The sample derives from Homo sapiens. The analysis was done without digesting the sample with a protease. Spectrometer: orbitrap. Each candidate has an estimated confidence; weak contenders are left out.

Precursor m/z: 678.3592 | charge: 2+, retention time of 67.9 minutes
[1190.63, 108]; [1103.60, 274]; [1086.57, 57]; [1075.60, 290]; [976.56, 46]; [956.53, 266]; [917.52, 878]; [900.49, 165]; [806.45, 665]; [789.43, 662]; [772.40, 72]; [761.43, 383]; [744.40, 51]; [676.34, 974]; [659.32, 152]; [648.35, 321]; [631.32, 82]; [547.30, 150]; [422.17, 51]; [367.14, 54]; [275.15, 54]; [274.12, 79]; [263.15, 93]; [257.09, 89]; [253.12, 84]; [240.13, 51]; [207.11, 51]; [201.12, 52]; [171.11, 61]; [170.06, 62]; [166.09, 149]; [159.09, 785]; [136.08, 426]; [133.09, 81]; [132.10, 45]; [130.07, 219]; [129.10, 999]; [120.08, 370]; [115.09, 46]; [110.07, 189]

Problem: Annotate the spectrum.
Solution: imm F (120.08), imm Y (136.08), imm W (159.09), y1 (166.09), y2 (253.12), internal-WS (274.12), b4 (547.30), a5 (648.35), b5-NH3 (659.32), b5 (676.34), a6 (761.43), b6-NH3 (772.40), b6 (789.43), b7-NH3 (900.49), b7 (917.52), a8 (1075.60), b8-NH3 (1086.57), b8 (1103.60), b9 (1190.63)

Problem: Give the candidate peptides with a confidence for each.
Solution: RYLNELKWSF - confident, 99%

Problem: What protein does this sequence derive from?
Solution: Histone deacetylase 11 (HDAC11, Q96DB2), residues 78 to 87.

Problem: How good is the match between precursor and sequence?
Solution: The calculated m/z equals 678.3590; accordingly, the error equals +0.4 ppm.